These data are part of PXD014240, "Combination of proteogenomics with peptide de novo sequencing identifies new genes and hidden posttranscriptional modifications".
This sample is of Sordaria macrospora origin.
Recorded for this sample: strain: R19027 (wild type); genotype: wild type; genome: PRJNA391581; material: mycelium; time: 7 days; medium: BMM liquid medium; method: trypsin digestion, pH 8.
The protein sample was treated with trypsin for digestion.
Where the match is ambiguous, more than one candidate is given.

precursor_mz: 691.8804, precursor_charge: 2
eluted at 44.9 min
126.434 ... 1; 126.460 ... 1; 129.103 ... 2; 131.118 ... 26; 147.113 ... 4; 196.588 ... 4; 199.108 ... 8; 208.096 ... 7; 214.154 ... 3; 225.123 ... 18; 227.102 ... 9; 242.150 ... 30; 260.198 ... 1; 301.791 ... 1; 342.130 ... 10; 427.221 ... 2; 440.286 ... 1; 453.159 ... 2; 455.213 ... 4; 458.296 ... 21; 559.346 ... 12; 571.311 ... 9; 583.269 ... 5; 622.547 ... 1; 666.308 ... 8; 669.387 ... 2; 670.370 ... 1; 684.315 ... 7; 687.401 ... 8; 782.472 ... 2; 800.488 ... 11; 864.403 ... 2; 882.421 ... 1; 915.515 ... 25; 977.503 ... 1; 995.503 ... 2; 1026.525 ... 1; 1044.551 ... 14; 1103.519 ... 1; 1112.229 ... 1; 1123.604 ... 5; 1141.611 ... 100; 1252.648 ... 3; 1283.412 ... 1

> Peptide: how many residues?
12 amino acid residues.

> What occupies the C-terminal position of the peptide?
K, that is, lysine.

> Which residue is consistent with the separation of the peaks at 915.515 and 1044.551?
The separation is 129.036, consistent with glutamate (E) at residue mass 129.043.

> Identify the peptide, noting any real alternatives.
IQPEDLQTPTLK
Chance of being right: 99%

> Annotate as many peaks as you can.
y1+ 147.113, y2+ 260.198, y4+ 458.296, y5+ 559.346, y6+ 687.401, y7+ 800.488, y8+ 915.515, y9+ 1044.551, y10+ 1141.611, y10++ 571.311, b2+ 242.150, b5+ 583.269, y1-H2O+ 129.103, y4-H2O+ 440.286, y6-H2O+ 669.387, y6-NH3+ 670.370, y7-H2O+ 782.472, y10-H2O+ 1123.604, y11-NH3+ 1252.648, b2-NH3+ 225.123, a2+ 214.154, int(TP) 199.108, int(PE) 227.102, int(PED) 342.130, int(PEDL) 455.213

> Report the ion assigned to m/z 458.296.
Ion y4+ is the peak at m/z 458.296: the last 4 residues (PTLK), charge 1+.

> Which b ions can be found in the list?
b2 and b5.

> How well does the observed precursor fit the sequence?
Using the theoretical m/z of 691.8799, one obtains an error of +0.7 ppm.

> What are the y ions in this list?
y1, y2, y4, y5, y6, y7, y8, y9 and y10.